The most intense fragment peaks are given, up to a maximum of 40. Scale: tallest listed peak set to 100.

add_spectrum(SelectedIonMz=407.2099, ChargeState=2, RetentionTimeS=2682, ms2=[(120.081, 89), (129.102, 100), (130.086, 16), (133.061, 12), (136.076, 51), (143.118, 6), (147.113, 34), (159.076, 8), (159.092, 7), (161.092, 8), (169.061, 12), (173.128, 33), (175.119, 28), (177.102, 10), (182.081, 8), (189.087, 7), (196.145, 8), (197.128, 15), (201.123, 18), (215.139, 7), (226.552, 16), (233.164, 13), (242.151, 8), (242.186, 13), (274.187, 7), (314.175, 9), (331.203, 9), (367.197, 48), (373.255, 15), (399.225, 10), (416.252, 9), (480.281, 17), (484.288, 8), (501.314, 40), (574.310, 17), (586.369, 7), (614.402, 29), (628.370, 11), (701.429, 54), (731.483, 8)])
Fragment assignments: {"182.081": "y1 +Y", "367.197": "y3 +KG", "480.281": "y4 +I", "314.175": "y5++ +F", "169.061": "b2-H2O", "159.076": "a2", "120.081": "imm. F", "136.076": "imm. Y"}
Proposed sequence: EGFIKGY [75%]; another sequence or form [25%]

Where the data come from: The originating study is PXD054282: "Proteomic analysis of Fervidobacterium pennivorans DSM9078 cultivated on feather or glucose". The sample under study is from Fervidobacterium pennivorans DSM 9078. Sample details: strain: DSM 9078; genome: CP003260. Peptides were produced with trypsin as the protease. Tandem mass spectra were obtained on Orbitrap Exploris 480.